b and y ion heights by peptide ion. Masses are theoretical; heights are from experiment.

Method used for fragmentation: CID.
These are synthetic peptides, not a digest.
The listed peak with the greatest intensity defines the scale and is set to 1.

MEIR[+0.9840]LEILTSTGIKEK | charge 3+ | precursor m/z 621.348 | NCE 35
261.0904=0.18 = b2
374.1744=0.05 = b3
381.7214=0.01 = y7++
432.2453=0.03 = y8++
488.7873=0.04 = y9++
531.2595=0.02 = b4
545.3293=0.06 = y10++
550.8046=0.02 = b9++
574.3559=0.02 = y5
594.3207=0.01 = b10++
609.8506=0.37 = y11++
666.3926=0.29 = y12++
675.4036=0.02 = y6
744.9352=0.24 = y13++
762.4356=0.02 = y7
793.9448=0.04 = b14++
801.4772=1.00 = y14++
858.4661=0.04 = b15++
863.4833=0.03 = y8
865.9985=0.35 = y15++
886.4703=0.02 = b7

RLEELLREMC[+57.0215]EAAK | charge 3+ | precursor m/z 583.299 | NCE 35
200.1212=0.02 = b3++
218.1499=0.04 = y2
270.1924=0.01 = b2
289.1870=0.09 = y3
289.6338=0.02 = y5++
399.2350=0.04 = b3
418.2296=0.01 = y4
455.7771=0.06 = b7++
497.7259=0.02 = y8++
520.2984=0.04 = b8++
528.2776=0.12 = b4
554.2679=0.02 = y9++
610.8099=0.23 = y10++
641.3617=0.04 = b5
665.8339=0.09 = b10++
675.3312=0.08 = y11++
709.3008=0.05 = y6
730.3552=0.73 = b11++
739.8525=0.04 = y12++
754.4457=0.03 = b6
765.8738=0.72 = b12++
796.3945=0.07 = y13++
801.3923=1.00 = b13++
838.3433=0.04 = y7

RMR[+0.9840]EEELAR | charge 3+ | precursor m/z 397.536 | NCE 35
175.1190=0.27 = y1
180.1237=0.07 = y3++
223.1206=0.07 = b3++
244.6450=0.09 = y4++
246.1561=0.64 = y2
288.1489=0.33 = b2
309.1663=0.09 = y5++
352.1632=0.66 = b5++
359.2401=1.00 = y3
373.6876=0.15 = y6++
416.6845=0.41 = b6++
445.2340=0.21 = b3
452.2302=0.32 = y7++
473.2266=0.25 = b7++
488.2827=0.99 = y4
508.7451=0.07 = b8++
517.7504=0.02 = y8++
574.2766=0.23 = b4
617.3253=0.21 = y5
703.3192=0.13 = b5
746.3679=0.05 = y6
832.3618=0.12 = b6

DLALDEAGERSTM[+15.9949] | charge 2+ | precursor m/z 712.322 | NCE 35
229.1183=0.05 = b2
267.1009=0.30 = y2
300.1554=0.34 = b3
354.1329=0.28 = y3
384.1713=0.05 = y7++
413.2395=0.14 = b4
510.2341=0.40 = y4
528.2664=0.16 = b5
535.7593=0.17 = b10++
562.7480=0.22 = y10++
579.2753=0.13 = b11++
598.2666=0.36 = y11++
629.7991=0.22 = b12++
639.2767=0.29 = y5
654.8087=0.29 = y12++
657.3090=0.36 = b6
696.2981=1.00 = y6
728.3461=0.37 = b7
767.3352=0.54 = y7
785.3676=0.15 = b8
896.3778=0.62 = y8
914.4102=0.35 = b9
1011.4048=0.60 = y9
1070.5112=0.74 = b10
1124.4888=0.32 = y10
1157.5433=0.46 = b11
1195.5260=0.11 = y11
1258.5909=0.43 = b12
1308.6100=0.01 = y12

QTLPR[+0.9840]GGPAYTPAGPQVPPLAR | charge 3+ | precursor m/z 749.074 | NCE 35
230.1135=0.02 = b2
246.1561=0.02 = y2
277.1765=0.03 = y5++
326.7107=0.02 = y6++
343.1976=0.03 = b3
439.2664=0.32 = y8++
440.2504=0.02 = b4
456.2929=0.03 = y4
467.7771=0.12 = y9++
521.7695=0.07 = b10++
551.8220=1.00 = y11++
553.3456=0.94 = y5
572.2933=0.09 = b11++
597.3355=0.09 = b5
602.3458=0.49 = y12++
620.8196=0.02 = b12++
652.4141=0.11 = y6
654.3569=0.04 = b6
656.3383=0.05 = b13++
683.8775=0.11 = y13++
684.8489=0.15 = b14++
711.3784=0.04 = b7
719.3961=0.04 = y14++
733.3754=0.04 = b15++
767.9225=0.04 = y15++
780.4727=0.01 = y7
796.4332=0.02 = y16++
797.4046=0.05 = b16++
824.9439=0.14 = y17++
846.9388=0.37 = b17++
877.5254=0.24 = y8
879.4683=0.12 = b9
895.4652=0.01 = b18++
934.5469=0.15 = y9
943.9916=0.04 = b19++
952.0129=0.12 = y19++
1000.5336=0.06 = b20++
1005.5840=0.05 = y10
1008.5549=0.02 = y20++
1036.0522=0.04 = b21++
1042.5316=0.25 = b10
1059.0787=0.01 = y21++
1102.6367=0.28 = y11
1143.5793=0.35 = b11
1203.6844=0.04 = y12
1311.6692=0.06 = b13
1368.6907=0.11 = b14
1692.8704=0.02 = b17

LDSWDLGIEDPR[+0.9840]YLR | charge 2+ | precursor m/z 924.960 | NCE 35
288.2030=0.04 = y2
316.1503=0.02 = b3
451.2664=0.15 = y3
475.2405=0.02 = y7++
502.2296=0.07 = b4
531.7825=0.03 = y8++
560.2933=0.05 = y9++
608.3515=0.03 = y4
617.2566=0.20 = b5
674.3488=0.03 = y11++
699.8304=0.02 = b12++
705.4042=0.81 = y5
730.3406=0.30 = b6
767.3884=0.18 = y12++
781.3621=0.09 = b13++
787.3621=0.21 = b7
810.9045=0.11 = y13++
820.4312=0.48 = y6
837.9041=0.09 = b14++
868.4179=0.06 = y14++
900.4462=0.57 = b8
949.4738=0.92 = y7
1029.4888=0.25 = b9
1062.5579=0.26 = y8
1119.5793=1.00 = y9
1144.5157=0.40 = b10
1232.6633=0.32 = y10
1241.5685=0.02 = b11
1347.6903=0.17 = y11
1398.6536=0.05 = b12
1533.7697=0.01 = y12
1561.7169=0.06 = b13
1674.8010=0.13 = b14

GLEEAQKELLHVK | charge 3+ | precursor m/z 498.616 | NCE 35
171.1128=0.05 = b2
246.1812=0.01 = y2
300.1554=0.01 = b3
305.2078=0.01 = y5++
369.7291=0.01 = y6++
383.2401=0.03 = y3
429.1980=0.02 = b4
433.7766=0.03 = y7++
443.2193=0.02 = b8++
533.3244=0.07 = y9++
597.8457=0.17 = y10++
609.4083=0.04 = y5
624.8328=0.06 = b11++
628.2937=0.01 = b6
662.3670=1.00 = y11++
674.3670=0.04 = b12++
738.4509=0.02 = y6
885.4312=0.02 = b8

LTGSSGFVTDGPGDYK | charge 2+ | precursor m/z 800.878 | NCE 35
272.1605=0.01 = b3
310.1761=0.15 = y2
359.1925=0.05 = b4
425.2031=0.05 = y3
426.6903=0.01 = y8++
446.2245=0.03 = b5
476.2245=0.01 = y9++
482.2245=0.01 = y4
503.2460=0.05 = b6
549.7587=0.02 = y10++
579.2773=0.17 = y5
621.7855=0.38 = y12++
636.2988=0.81 = y6
650.3144=0.12 = b7
665.3015=0.03 = y13++
693.8123=0.29 = y14++
744.3361=0.12 = y15++
749.3828=0.25 = b8
751.3257=0.37 = y7
850.4305=0.10 = b9
852.3734=1.00 = y8
951.4418=0.65 = y9
965.4575=0.43 = b10
1022.4789=0.05 = b11
1098.5103=0.25 = y10
1155.5317=0.42 = y11
1242.5637=0.28 = y12
1291.5801=0.26 = b14
1329.5957=0.05 = y13
1386.6172=0.12 = y14
1454.6434=0.10 = b15

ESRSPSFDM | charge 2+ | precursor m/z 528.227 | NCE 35
150.0583=0.09 = y1
217.0819=0.09 = b2
265.0853=0.77 = y2
279.1375=0.04 = b5++
322.6536=0.03 = b6++
373.1830=0.11 = b3
396.1878=0.08 = b7++
412.1537=0.21 = y3
420.1895=0.02 = y7++
453.7012=1.00 = b8++
460.2150=0.15 = b4
463.7055=0.08 = y8++
499.1857=0.11 = y4
557.2678=0.05 = b5
596.2385=0.31 = y5
644.2998=0.14 = b6
683.2705=0.09 = y6
791.3682=0.69 = b7
839.3716=0.06 = y7
906.3952=0.49 = b8
926.4036=0.01 = y8

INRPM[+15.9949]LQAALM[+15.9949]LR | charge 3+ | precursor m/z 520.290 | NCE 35
175.1190=0.07 = y1
218.1228=0.01 = y3++
228.1343=0.01 = b2
274.6649=0.04 = y4++
288.2030=0.11 = y2
310.1834=0.09 = y5++
314.6654=0.05 = b5++
345.7020=0.12 = y6++
371.2074=0.21 = b6++
384.2354=0.05 = b3
409.7313=0.15 = y7++
435.2384=0.80 = y3
466.2733=0.11 = y8++
470.7553=0.59 = b8++
481.2881=0.06 = b4
506.2738=1.00 = b9++
548.3225=0.56 = y4
562.8159=0.20 = b10++
588.3174=0.02 = y10++
619.3596=0.45 = y5
628.3235=0.26 = b5
636.3336=0.24 = b11++
666.3679=0.03 = y11++
690.3967=0.57 = y6
692.8756=0.16 = b12++
723.3894=0.01 = y12++
741.4076=0.16 = b6
818.4553=0.05 = y7
869.4662=0.06 = b7
931.5394=0.01 = y8
940.5033=0.03 = b8
1011.5404=0.03 = b9

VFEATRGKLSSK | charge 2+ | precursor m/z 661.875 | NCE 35
234.1448=0.18 = y2
247.1441=0.34 = b2
310.1923=0.02 = y6++
321.1768=0.42 = y3
376.1867=0.15 = b3
381.2007=0.02 = b7++
388.2429=0.01 = y7++
434.2609=0.44 = y4
438.7667=0.07 = y8++
445.2481=0.02 = b8++
447.2238=0.09 = b4
474.2853=0.69 = y9++
501.7902=0.34 = b9++
538.8066=0.66 = y10++
545.3062=0.25 = b10++
548.2715=0.18 = b5
562.3559=0.08 = y5
588.8222=0.58 = b11++
612.3408=0.88 = y11++
619.3774=0.43 = y6
704.3726=0.33 = b6
761.3940=0.10 = b7
775.4785=0.12 = y7
876.5261=0.26 = y8
889.4890=0.94 = b8
947.5632=0.43 = y9
1002.5731=1.00 = b9
1076.6058=0.52 = y10
1089.6051=0.40 = b10
1176.6372=0.33 = b11
1223.6743=0.03 = y11